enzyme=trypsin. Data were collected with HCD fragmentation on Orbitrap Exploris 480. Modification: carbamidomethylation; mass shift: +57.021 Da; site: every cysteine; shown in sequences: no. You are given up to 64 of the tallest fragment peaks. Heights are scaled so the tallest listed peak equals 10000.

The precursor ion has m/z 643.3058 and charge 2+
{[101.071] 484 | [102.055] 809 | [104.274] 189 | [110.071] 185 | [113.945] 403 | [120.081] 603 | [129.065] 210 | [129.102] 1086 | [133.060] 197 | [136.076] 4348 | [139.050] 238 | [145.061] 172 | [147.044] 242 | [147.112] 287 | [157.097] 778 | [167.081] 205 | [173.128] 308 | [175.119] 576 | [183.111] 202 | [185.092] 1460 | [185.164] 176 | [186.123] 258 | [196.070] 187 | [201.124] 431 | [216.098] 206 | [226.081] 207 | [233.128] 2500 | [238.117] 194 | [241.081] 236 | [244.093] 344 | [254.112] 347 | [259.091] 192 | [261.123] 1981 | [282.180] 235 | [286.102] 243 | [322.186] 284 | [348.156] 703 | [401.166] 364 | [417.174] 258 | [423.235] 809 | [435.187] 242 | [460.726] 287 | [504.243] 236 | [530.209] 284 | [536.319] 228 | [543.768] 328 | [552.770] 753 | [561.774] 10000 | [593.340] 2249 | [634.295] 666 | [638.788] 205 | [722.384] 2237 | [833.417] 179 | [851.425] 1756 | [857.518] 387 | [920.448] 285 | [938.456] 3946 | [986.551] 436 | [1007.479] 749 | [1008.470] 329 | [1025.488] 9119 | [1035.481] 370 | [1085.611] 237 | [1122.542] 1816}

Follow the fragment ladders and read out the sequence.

Precursor m/z 643.3058 at 2+ works out to 1284.597 Da neutral mass.

From the C-terminus, the y series, with water plus one proton (19.018) as its origin:
y1 175.119: +156.101 = R
y2 322.186: +147.067 = F
y3 423.235: +101.049 = T
y4 536.319: +113.084 = L/I
y5 593.340: +57.021 = G
y6 722.384: +129.044 = E
y7 851.425: +129.041 = E
y8 938.456: +87.031 = S
y9 1025.488: +87.032 = S
y10 1122.542: +97.054 = P
Step from the final y ion to the whole peptide (MH+): 163.06 = Y

b ions read from the N-terminal end; the starting point is a proton (1.007):
b2 261.123: +260.116 = a mass that would fit L/I + M(+15.99), or P + Y
b3 348.156: +87.033 = S
b4 435.187: +87.031 = S

The match is YPSSEEGLTFR (calculated mass 1284.599 Da). Caveat: nothing in these steps tells L from I.

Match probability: 99%
Fragment ions: [(175.119, "y(1)"), (322.186, "y(2)"), (423.235, "y(3)"), (536.319, "y(4)"), (593.340, "y(5)"), (722.384, "y(6)"), (851.425, "y(7)"), (938.456, "y(8)"), (1025.488, "y(9)"), (1122.542, "y(10)"), (561.774, "y(10)²⁺"), (261.123, "b(2)"), (348.156, "b(3)"), (435.187, "b(4)"), (833.417, "y(7)-H2O"), (920.448, "y(8)-H2O"), (460.726, "y(8)-H2O²⁺"), (1007.479, "y(9)-H2O"), (1008.470, "y(9)-NH3"), (504.243, "y(9)-H2O²⁺"), (552.770, "y(10)-H2O²⁺"), (417.174, "b(4)-H2O"), (233.128, "a(2)"), (634.295, "precursor-H2O²⁺"), (157.097, "internal-PS-CO"), (167.081, "internal-PS-H2O"), (185.092, "internal-PS"), (241.081, "internal-EE-H2O"), (259.091, "internal-EE"), (401.166, "internal-PSSE"), (530.209, "internal-PSSEE"), (102.055, "immonium E"), (120.081, "immonium F"), (136.076, "immonium Y")]